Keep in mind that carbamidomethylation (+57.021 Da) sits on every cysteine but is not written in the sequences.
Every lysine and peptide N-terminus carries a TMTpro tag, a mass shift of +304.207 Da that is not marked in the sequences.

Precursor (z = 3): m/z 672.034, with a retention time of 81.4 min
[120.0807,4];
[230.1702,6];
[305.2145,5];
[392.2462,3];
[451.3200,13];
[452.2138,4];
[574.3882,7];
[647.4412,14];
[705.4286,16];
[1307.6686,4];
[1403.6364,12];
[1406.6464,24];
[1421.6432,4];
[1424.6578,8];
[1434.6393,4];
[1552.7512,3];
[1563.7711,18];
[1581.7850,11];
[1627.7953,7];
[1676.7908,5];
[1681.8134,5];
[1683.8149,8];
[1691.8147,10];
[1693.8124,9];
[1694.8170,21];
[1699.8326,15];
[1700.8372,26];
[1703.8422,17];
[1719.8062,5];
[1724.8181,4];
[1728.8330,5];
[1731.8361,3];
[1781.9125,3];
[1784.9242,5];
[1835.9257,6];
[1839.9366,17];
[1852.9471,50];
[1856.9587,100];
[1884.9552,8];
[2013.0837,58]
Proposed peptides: unknown

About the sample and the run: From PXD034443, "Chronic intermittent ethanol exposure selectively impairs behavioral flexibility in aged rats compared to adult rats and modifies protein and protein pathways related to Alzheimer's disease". Sampled organism(s): Rattus norvegicus. Enzyme: trypsin. Data were collected on Q Exactive HF.